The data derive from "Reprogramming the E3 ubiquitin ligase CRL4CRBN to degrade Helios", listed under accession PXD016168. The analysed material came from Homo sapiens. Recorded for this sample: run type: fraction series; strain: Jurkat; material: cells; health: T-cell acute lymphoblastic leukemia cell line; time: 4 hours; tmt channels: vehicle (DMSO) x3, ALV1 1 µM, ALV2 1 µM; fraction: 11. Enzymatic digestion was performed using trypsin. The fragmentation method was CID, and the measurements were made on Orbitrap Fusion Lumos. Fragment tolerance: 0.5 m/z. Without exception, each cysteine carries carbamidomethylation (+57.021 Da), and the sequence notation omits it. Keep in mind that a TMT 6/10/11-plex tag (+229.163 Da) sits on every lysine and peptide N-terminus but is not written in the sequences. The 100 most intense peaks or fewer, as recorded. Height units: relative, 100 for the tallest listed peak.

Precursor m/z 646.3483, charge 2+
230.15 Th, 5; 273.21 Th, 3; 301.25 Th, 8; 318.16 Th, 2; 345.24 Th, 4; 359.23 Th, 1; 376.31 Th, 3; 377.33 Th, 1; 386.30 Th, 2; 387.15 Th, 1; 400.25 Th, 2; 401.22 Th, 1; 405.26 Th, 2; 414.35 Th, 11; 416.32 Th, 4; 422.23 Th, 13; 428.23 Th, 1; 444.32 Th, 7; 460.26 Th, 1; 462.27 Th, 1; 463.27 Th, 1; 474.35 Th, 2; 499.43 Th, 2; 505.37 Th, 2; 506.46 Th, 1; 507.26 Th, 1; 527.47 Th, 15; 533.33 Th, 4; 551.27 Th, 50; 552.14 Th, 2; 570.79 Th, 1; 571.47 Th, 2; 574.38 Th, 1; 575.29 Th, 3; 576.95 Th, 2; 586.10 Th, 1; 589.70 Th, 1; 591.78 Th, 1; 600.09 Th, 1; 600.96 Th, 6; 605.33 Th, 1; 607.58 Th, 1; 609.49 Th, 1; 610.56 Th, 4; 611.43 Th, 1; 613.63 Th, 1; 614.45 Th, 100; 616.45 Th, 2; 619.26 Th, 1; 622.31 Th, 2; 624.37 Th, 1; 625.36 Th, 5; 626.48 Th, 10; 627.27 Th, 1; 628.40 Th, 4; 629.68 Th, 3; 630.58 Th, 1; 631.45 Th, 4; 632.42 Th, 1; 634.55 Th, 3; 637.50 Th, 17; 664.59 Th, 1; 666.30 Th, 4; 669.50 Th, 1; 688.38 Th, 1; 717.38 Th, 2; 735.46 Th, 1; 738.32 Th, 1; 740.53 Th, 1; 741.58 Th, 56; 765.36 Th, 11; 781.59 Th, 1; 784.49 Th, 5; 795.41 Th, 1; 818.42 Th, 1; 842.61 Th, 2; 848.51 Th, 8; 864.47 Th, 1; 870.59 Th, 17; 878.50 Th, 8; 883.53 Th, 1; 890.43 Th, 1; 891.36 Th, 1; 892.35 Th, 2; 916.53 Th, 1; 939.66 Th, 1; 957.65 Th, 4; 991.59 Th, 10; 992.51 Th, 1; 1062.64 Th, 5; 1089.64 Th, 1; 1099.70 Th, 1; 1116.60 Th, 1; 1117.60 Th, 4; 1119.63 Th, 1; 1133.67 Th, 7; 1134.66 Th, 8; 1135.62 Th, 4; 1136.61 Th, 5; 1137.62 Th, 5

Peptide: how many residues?
Length: 9 residues.

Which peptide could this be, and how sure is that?
1) ALIVDESCR (confidence 99%)

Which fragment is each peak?
ion	m/z
y3	422.23
y4	551.27
y5	666.30
y6	765.36
y7	878.50
y8	991.59
b1	301.25
b2	414.35
b3	527.47
b4	626.48
b5	741.58
b6	870.59
b7	957.65
b8	1117.60
y4-H2O	533.33
a1	273.21
p-H2O++	637.50
y4 isotope	552.14
y8 isotope	992.51